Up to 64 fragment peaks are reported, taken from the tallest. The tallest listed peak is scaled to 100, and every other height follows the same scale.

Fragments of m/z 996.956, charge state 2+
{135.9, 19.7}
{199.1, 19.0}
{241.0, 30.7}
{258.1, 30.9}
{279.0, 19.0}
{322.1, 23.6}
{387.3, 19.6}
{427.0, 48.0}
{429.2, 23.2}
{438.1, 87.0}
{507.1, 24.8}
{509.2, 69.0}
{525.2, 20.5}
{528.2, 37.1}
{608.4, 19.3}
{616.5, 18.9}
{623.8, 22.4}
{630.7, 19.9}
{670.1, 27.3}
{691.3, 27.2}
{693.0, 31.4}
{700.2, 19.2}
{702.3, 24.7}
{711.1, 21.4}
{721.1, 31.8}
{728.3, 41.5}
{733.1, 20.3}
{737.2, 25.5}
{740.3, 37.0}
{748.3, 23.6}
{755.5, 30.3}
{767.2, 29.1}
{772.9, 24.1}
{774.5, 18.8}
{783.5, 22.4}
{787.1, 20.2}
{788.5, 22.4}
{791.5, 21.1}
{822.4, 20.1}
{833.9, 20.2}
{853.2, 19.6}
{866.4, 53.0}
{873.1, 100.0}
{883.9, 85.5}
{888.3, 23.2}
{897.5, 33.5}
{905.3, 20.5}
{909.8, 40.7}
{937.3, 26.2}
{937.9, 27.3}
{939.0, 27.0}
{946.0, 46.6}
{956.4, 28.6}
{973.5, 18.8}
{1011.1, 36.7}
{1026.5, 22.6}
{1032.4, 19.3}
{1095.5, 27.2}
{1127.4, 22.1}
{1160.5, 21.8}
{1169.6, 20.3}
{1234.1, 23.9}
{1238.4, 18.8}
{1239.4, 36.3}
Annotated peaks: 438.1 -> y3, 509.2 -> y4, 608.4 -> y5, 866.4 -> y7, 199.1 -> b2, 528.2 -> b5, 755.5 -> b7, 1127.4 -> b10, 258.1 -> y2-NH3, 1239.4 -> b11-NH3, 429.2 -> a4, 1238.4 -> y10 or b11-H2O, 135.9 -> Imm-Y
Potential peptides:
- TPEEANINEEEEVAYQK (0.99)
PTMs: none | Calculated mass: 1991.8960 Da | Matched intensity: 24% | Bonds covered: 7 of 16 | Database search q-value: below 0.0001 | From protein: Co-chaperone DjlA N-terminal domain-containing protein (Tery_1040, Q117B2)

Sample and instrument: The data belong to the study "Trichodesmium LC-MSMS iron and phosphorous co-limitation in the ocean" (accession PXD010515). Taxon: Trichodesmium erythraeum IMS101. Experimental condition: strain: IMS101. The peptides result from digestion with trypsin. The mass spectrometer used for acquisition was Orbitrap Fusion. Fragments were measured at unit resolution, so match them within 0.5 m/z.